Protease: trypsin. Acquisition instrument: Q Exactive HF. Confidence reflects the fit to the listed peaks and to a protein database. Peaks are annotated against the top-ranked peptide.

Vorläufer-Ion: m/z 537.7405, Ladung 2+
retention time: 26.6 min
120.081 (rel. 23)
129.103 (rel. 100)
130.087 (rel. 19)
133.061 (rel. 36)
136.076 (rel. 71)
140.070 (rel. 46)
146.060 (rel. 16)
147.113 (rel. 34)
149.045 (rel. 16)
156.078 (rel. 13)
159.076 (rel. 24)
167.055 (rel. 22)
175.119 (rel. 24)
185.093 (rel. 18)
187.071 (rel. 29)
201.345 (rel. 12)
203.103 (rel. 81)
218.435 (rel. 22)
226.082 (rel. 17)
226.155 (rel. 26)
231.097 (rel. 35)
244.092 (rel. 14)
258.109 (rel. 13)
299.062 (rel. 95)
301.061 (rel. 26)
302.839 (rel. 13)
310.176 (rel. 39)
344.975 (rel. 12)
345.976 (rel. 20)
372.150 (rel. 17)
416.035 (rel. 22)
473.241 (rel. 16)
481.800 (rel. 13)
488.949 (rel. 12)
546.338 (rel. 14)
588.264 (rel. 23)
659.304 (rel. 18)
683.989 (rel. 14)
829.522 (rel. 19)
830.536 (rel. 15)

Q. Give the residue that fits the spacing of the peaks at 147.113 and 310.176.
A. Between the peaks lies a gap of 163.063, matching tyrosine (Y), for which the residue mass is 163.063.

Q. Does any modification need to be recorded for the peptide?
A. Nope.

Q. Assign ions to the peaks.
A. y(1)-H2O+ 129.103, y(1)-NH3+ 130.087, immonium Y 136.076, y(1)+ 147.113, a(2)+ 203.103, b(2)+ 231.097, internal-AAD 258.109, y(2)+ 310.176, internal-NAAD 372.150, y(3)+ 473.241, y(4)+ 588.264, y(5)+ 659.304

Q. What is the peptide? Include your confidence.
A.
- TENAADYYK, 0.99